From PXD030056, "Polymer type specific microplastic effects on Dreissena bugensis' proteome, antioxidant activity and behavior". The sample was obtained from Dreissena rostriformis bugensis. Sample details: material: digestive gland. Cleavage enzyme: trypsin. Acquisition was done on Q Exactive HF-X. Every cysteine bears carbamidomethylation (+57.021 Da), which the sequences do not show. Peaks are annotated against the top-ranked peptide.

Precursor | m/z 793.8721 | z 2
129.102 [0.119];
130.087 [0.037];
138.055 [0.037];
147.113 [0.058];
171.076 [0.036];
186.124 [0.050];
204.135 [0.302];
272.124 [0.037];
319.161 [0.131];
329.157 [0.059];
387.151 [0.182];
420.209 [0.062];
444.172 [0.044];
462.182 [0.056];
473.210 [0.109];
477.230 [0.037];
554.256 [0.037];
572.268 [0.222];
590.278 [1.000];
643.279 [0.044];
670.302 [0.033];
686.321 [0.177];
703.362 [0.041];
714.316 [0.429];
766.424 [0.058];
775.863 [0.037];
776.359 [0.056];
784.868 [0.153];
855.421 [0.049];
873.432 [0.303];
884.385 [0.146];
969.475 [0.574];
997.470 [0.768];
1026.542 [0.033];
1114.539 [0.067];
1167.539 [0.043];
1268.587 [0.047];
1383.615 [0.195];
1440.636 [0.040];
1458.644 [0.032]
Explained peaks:
147.113 y1
204.135 y2
319.161 y3
420.209 y4
477.230 y5
590.278 y6
703.362 y7
873.432 y9
1114.539 y12
329.157 b3
473.210 b5
643.279 b7
714.316 b8
884.385 b10
997.470 b11
1167.539 b13
1268.587 b14
1383.615 b15
1440.636 b16
129.102 y1-H2O
130.087 y1-NH3
186.124 y2-H2O
572.268 y6-H2O
855.421 y9-H2O
686.321 a8
969.475 a11
784.868 p-H2O++
171.076 int P[Oxidation]G
272.124 int P[Oxidation]GT
387.151 int P[Oxidation]GTD
444.172 int P[Oxidation]GTDG
Shortlist:
#1 GRDGSP[Oxidation]GAP[Oxidation]GLP[Oxidation]GTDGK	fair, 75%
Neutral mass: 1585.730 Da